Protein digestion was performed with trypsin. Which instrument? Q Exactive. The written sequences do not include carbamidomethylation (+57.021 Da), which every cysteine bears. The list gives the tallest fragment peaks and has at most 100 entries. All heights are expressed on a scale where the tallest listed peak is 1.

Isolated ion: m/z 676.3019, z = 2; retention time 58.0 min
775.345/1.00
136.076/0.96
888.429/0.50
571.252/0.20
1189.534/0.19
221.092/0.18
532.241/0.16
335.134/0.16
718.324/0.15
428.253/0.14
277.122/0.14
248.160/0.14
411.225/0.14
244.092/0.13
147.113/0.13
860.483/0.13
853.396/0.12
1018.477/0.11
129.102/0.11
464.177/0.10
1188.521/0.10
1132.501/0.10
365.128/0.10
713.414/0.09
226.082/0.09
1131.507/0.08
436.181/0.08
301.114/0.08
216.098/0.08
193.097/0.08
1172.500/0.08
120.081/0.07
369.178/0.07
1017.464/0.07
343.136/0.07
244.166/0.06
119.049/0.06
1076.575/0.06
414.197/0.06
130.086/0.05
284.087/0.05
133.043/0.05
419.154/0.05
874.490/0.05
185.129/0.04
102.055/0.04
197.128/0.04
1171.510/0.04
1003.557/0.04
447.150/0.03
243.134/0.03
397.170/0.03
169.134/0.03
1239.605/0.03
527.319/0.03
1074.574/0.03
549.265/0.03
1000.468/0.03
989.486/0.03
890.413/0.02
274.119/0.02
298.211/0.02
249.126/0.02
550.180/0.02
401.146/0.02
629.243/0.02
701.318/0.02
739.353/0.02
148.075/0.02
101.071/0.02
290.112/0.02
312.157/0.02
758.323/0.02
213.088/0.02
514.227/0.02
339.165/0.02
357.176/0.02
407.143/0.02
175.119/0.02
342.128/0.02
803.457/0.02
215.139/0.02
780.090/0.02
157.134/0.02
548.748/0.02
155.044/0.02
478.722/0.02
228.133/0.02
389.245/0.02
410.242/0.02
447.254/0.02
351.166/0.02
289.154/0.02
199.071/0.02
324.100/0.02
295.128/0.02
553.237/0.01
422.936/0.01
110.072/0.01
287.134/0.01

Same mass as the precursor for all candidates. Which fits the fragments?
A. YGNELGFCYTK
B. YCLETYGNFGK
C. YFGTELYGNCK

The answer is A, YGNELGFCYTK. Number of matched b and y ions: 13 for A, 3 for B and 2 for C.

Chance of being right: 99%
Identified fragments: {"775.345": "y6", "136.076": "immonium Y", "888.429": "y7", "571.252": "y4", "221.092": "b2", "335.134": "b3", "718.324": "y5", "248.160": "y2", "411.225": "y3", "244.092": "internal-NE", "147.113": "y1", "129.102": "y1-H2O", "464.177": "b4", "1188.521": "y10", "1132.501": "y9 isotope", "365.128": "internal-GFC", "226.082": "internal-NE-H2O", "1131.507": "y9", "436.181": "a4", "301.114": "internal-GNE", "216.098": "internal-NE-CO", "193.097": "a2", "120.081": "immonium F", "1017.464": "y8", "414.197": "internal-GNEL", "130.086": "y1-NH3", "133.043": "immonium C(cam)", "102.055": "immonium E", "1171.510": "y10-NH3", "447.150": "b4-NH3", "243.134": "internal-EL", "758.323": "y6-NH3", "339.165": "internal-NEL-H2O", "357.176": "internal-NEL", "215.139": "internal-EL-CO", "324.100": "internal-CY", "553.237": "y4-H2O"}